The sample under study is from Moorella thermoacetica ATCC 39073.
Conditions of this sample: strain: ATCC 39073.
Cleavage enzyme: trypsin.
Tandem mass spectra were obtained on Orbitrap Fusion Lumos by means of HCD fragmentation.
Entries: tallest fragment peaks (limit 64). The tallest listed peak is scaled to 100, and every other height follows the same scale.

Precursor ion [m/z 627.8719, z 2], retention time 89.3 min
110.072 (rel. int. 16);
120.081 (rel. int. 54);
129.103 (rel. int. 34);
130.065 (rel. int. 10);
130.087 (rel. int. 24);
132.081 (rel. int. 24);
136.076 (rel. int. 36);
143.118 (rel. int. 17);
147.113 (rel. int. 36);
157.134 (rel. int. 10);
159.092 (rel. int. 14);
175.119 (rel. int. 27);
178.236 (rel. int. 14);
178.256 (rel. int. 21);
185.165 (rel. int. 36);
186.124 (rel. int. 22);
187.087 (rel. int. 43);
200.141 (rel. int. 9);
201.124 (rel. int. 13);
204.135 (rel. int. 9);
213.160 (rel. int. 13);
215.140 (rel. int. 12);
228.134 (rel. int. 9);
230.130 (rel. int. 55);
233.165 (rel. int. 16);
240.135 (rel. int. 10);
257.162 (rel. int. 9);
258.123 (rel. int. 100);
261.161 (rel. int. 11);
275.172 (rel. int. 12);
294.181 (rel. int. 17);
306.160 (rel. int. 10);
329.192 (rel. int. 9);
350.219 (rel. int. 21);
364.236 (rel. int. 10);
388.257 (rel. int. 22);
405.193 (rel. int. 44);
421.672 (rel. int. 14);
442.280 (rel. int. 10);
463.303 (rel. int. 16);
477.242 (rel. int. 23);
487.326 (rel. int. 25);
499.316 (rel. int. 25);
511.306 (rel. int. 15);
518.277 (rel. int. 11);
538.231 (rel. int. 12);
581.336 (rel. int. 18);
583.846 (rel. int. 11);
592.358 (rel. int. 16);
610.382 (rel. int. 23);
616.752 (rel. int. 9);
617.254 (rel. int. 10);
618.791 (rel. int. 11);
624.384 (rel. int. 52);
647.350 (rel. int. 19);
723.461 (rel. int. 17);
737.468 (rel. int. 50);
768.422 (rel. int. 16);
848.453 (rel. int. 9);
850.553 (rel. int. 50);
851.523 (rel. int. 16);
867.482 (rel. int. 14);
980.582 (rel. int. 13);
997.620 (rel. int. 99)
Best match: AWFLLHVLQK
P(correct): 99%
Mods: none | Molecular formula: C63H95N15O12 | Monoisotopic mass: 1253.7285 Da | Intensity explained: 65% | Precursor neutral mass: 1253.729 Da
Matched peaks:
110.072 (rel. int. 16) imm H;
120.081 (rel. int. 54) imm F;
129.103 (rel. int. 34) y1-H2O;
130.065 (rel. int. 10) unassigned;
130.087 (rel. int. 24) y1-NH3;
132.081 (rel. int. 24) unassigned;
136.076 (rel. int. 36) unassigned;
143.118 (rel. int. 17) unassigned;
147.113 (rel. int. 36) y1;
157.134 (rel. int. 10) unassigned;
159.092 (rel. int. 14) imm W;
175.119 (rel. int. 27) unassigned;
178.236 (rel. int. 14) unassigned;
178.256 (rel. int. 21) unassigned;
185.165 (rel. int. 36) internal-VL-CO;
186.124 (rel. int. 22) unassigned;
187.087 (rel. int. 43) unassigned;
200.141 (rel. int. 9) unassigned;
201.124 (rel. int. 13) unassigned;
204.135 (rel. int. 9) unassigned;
213.160 (rel. int. 13) internal-VL;
215.140 (rel. int. 12) unassigned;
228.134 (rel. int. 9) unassigned;
230.130 (rel. int. 55) a2;
233.165 (rel. int. 16) internal-FL-CO;
240.135 (rel. int. 10) unassigned;
257.162 (rel. int. 9) y2-H2O;
258.123 (rel. int. 100) b2;
261.161 (rel. int. 11) internal-FL;
275.172 (rel. int. 12) y2;
294.181 (rel. int. 17) unassigned;
306.160 (rel. int. 10) unassigned;
329.192 (rel. int. 9) unassigned;
350.219 (rel. int. 21) internal-LHV;
364.236 (rel. int. 10) internal-LLH;
388.257 (rel. int. 22) y3;
405.193 (rel. int. 44) b3;
421.672 (rel. int. 14) unassigned;
442.280 (rel. int. 10) unassigned;
463.303 (rel. int. 16) internal-LLHV;
477.242 (rel. int. 23) unassigned;
487.326 (rel. int. 25) y4;
499.316 (rel. int. 25) y8^2;
511.306 (rel. int. 15) internal-FLLH;
518.277 (rel. int. 11) b4;
538.231 (rel. int. 12) unassigned;
581.336 (rel. int. 18) unassigned;
583.846 (rel. int. 11) y9-NH3^2;
592.358 (rel. int. 16) y9^2;
610.382 (rel. int. 23) unassigned;
616.752 (rel. int. 9) unassigned;
617.254 (rel. int. 10) unassigned;
618.791 (rel. int. 11) unassigned;
624.384 (rel. int. 52) y5;
647.350 (rel. int. 19) unassigned;
723.461 (rel. int. 17) unassigned;
737.468 (rel. int. 50) y6;
768.422 (rel. int. 16) b6;
848.453 (rel. int. 9) unassigned;
850.553 (rel. int. 50) y7;
851.523 (rel. int. 16) unassigned;
867.482 (rel. int. 14) b7;
980.582 (rel. int. 13) b8;
997.620 (rel. int. 99) y8